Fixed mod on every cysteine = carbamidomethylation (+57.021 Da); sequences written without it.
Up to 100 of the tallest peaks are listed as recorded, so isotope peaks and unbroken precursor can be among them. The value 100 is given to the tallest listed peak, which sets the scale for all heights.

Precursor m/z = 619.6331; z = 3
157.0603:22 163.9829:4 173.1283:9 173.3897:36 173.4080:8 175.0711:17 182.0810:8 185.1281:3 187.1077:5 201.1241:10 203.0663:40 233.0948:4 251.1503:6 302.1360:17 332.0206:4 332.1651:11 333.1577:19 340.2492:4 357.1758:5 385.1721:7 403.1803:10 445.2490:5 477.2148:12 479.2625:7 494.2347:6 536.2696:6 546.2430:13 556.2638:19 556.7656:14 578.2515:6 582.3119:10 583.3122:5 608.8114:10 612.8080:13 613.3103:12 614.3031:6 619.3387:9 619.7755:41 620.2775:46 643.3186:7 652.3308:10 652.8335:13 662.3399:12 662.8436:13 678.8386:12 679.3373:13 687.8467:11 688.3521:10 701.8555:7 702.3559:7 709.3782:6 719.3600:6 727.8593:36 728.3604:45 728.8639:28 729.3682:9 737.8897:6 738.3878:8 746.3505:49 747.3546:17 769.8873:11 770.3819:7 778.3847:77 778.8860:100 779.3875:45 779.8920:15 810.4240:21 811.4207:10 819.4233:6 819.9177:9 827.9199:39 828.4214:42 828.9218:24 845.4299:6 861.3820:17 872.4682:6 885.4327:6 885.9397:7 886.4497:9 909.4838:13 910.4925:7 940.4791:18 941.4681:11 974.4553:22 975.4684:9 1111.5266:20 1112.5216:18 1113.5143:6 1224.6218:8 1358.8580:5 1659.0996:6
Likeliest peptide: SDVTMVLHLDPATHSAY (very high)
Modifications: none | Chemical formula: C81H125N21O27S | Bond coverage: 13 of 16 | From protein: Putative transcriptional regulator YvhJ (yvhJ, A0A0D8FXJ1) | Residues: 106-122 | Taxon: Ferrimicrobium acidiphilum | Cleavage: one end was not made by the enzyme | Order not fixed by the main ion series: P11-A12, H14-A16
Ion assignments:
| m/z | ion |
|---|---|
| 173.13 | int VT-CO |
| 175.07 | a2 |
| 182.08 | y1 |
| 201.12 | int VT |
| 203.07 | b2 |
| 233.09 | int TM |
| 251.15 | int LH |
| 302.14 | b3 |
| 332.17 | int VTM |
| 385.17 | b4-H2O |
| 403.18 | b4 |
| 445.25 | int TMVL |
| 477.21 | y4 |
| 479.26 | int LHLD |
| 494.23 | int PATHS |
| 556.26 | y10²⁺ |
| 556.77 | y10²⁺ isotope |
| 578.25 | y5 |
| 612.81 | y11²⁺ |
| 613.31 | y11²⁺ isotope |
| 662.34 | y12²⁺ |
| 662.84 | y12²⁺ isotope |
| 727.86 | y13²⁺ |
| 728.36 | b7-H2O |
| 729.37 | b7-H2O isotope |
| 746.35 | y7 |
| 747.35 | y7 isotope |
| 778.38 | y14²⁺ |
| 778.89 | y14²⁺ isotope |
| 779.39 | y14²⁺ 2nd isotope |
| 779.89 | y14²⁺ 3rd isotope |
| 827.92 | y15²⁺ |
| 828.42 | y15²⁺ isotope |
| 828.92 | y15²⁺ 2nd isotope |
| 861.38 | y8 |
| 885.43 | y16²⁺ |
| 885.94 | y16²⁺ isotope |
| 974.46 | y9 |
| 1111.53 | b10 |
| 1112.52 | b10 isotope |
| 1224.62 | y11 |

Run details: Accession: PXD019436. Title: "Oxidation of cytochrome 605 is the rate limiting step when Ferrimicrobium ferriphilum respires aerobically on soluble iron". Species sampled: Ferrimicrobium acidiphilum DSM 19497. Conditions of this sample: run type: fraction series; strain: DSM 19497; material: cells; fraction: basic reverse phase fraction 10. The peptides come from proteins digested with trypsin. Measured on Orbitrap Fusion (HCD).